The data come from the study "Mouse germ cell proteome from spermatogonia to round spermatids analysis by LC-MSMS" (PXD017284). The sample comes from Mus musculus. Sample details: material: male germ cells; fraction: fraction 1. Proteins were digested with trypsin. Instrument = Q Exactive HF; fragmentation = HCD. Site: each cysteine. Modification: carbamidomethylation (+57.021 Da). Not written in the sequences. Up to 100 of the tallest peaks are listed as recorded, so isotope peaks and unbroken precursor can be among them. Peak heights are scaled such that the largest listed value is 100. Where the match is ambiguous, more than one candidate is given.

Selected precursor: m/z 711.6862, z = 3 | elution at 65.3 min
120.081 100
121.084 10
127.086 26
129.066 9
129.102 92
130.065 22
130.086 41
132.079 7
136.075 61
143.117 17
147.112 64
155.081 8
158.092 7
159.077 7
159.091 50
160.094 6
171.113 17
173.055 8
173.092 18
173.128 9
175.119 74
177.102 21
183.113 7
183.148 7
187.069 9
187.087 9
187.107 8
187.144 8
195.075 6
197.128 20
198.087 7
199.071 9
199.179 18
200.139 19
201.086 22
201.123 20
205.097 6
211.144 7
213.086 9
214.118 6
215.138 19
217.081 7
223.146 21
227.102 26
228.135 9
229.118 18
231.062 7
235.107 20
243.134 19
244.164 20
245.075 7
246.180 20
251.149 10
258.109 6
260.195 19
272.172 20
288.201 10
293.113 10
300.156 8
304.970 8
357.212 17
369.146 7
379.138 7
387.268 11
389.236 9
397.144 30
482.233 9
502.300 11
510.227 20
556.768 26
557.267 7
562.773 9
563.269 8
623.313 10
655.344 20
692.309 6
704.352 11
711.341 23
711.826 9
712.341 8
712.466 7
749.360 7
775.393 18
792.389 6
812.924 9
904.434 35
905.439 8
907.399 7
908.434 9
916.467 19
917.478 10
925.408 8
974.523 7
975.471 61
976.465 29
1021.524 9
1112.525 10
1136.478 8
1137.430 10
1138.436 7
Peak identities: 175.119 [y1], 387.268 [y3], 502.300 [y4], 704.352 [y6], 775.393 [y7], 904.434 [y8], 975.471 [y9], 1112.525 [y10], 556.768 [y10^2+], 173.055 [b2], 397.144 [b4], 510.227 [b5], 623.313 [b6], 908.434 [b9], 1021.524 [b10], 158.092 [y1-17], 243.134 [y4-17^2+], 300.156 [y5-18^2+], 379.138 [b4-18], 482.233 [a5], 557.267 [y10^2+ M+1], 905.439 [y8 M+1]
Candidate: DGSHLIIDGLHAEASDDLVR
Assignment confidence: almost certain, 99%
Lower-ranked matches: none in contention
Modifications: none
Theoretical neutral mass: 2132.0498 Da
Error: -6.1 ppm
Matched intensity: 24%
Bond coverage: 13 of 19
Protein match: Mitochondrial intermediate peptidase (Mipep, A6H611)
Position in protein: 243-262
Precursor neutral mass: 2132.037 Da